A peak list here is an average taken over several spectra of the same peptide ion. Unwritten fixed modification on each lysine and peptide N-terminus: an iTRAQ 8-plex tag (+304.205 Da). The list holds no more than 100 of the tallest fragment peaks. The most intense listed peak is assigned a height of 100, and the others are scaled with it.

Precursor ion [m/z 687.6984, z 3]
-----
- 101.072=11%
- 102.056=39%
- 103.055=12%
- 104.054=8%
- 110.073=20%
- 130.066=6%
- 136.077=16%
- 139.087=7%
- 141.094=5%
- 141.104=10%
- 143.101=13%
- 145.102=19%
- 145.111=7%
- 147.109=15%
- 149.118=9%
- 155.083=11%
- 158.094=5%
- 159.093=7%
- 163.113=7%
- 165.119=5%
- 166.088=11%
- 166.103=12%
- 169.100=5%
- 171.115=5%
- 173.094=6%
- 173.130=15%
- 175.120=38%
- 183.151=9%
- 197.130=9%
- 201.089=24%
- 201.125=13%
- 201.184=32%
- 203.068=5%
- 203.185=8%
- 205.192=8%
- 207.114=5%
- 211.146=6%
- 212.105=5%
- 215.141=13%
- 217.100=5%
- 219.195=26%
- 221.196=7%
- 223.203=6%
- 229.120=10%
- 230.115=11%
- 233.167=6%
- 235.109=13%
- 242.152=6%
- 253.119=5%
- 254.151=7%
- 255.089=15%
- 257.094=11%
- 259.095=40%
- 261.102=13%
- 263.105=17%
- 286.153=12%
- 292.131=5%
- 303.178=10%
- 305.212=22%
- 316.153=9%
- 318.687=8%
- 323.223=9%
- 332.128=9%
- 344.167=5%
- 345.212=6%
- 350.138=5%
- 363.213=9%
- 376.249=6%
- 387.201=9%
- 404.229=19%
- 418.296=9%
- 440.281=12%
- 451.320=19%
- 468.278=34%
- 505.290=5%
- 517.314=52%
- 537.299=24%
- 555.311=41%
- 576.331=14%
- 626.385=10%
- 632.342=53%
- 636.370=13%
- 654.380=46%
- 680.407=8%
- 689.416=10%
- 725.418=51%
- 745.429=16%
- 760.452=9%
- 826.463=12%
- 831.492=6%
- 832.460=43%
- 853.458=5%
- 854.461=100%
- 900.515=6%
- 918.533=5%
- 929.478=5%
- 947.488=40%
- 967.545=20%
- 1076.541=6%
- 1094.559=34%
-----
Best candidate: YSVAEIFDSIDLTQR
Confidence: 99%
PTMs: only the fixed ones
Elemental formula: C85[13C]7H145N22[15N]O30
Calculated mass: 2060.0733 Da
Backbone bonds with an ion: 14 of 14
Protein match: Chromosome partition protein MukF (mukF, P60293)
Protein positions: 162-176
Organism: Escherichia coli
Fragment matches: y1 +R (175.120), y2 +Q (303.178), y3 +T (404.229), y4 +L (517.314), y5 +D (632.342), y6 +I (745.429), y7 +S (832.460), y8 +D (947.488), y9 +F (1094.559), b1 +Y (468.278), b2 +S (555.311), b3 +V (654.380), b4 +A (725.418), b5 +E (854.461), b6 +I (967.545), y1-NH3 (158.094), y2-NH3 (286.153), y3-NH3 (387.201), y8-H2O (929.478), y9-H2O (1076.541), b2-H2O (537.299), b3-H2O (636.370), a1 (440.281), a3 (626.385), a5 (826.463), internal VA (171.115), internal AE-CO (173.094), internal SI-CO (173.130), internal LT-H2O (197.130), internal AE (201.089), internal SI (201.125), internal DS (203.068), internal TQ-H2O (212.105), internal LT (215.141), internal ID (229.120), internal TQ (230.115), internal FD-CO (235.109), internal FD (263.105), internal DSI (316.153), internal FDS-H2O (332.128), internal FDS (350.138), immonium Q (101.072), immonium E (102.056), immonium Y (136.077), intact tag (305.212)

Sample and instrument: The sample was taken from Escherichia coli. The technique used to fragment the peptides was HCD.